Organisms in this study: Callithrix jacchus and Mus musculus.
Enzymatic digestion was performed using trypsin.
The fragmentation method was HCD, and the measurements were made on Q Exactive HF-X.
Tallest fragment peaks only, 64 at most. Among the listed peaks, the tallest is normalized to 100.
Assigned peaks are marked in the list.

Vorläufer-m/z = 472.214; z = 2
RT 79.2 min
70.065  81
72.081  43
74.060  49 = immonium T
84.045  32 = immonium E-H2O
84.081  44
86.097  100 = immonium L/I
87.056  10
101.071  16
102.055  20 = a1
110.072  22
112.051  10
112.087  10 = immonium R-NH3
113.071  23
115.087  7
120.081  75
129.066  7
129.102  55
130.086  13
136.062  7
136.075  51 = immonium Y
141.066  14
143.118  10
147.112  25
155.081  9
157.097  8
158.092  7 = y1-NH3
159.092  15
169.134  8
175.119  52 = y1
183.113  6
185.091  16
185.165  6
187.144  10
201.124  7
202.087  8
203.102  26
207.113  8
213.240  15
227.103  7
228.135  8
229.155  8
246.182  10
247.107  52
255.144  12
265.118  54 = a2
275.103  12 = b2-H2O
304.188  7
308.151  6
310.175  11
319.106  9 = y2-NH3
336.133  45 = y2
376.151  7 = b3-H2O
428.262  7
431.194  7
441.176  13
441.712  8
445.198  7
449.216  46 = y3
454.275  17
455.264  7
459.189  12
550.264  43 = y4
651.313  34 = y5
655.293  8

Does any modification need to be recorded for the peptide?
Yes - carboxymethylation on C6.

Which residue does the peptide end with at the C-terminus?
Residue: arginine (R).

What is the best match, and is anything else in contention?
EYTTIC[Carboxymethyl]R
Chance of being right: 0.99

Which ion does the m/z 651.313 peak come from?
It is y5 at m/z 651.313: the last 5 residues (TTICR), charge 1+.

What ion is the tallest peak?
The ion immonium L/I gives the peak at m/z 86.097; it corresponds to the immonium ion of leucine or isoleucine.

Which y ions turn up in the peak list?
y1, y2, y3, y4 and y5.

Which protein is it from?
Interferon-inducible double-stranded RNA-dependent protein kinase activator A (Prkra, Q9WTX2, Mus musculus), residues 158 to 164; it is shared, with other genes numbering 1.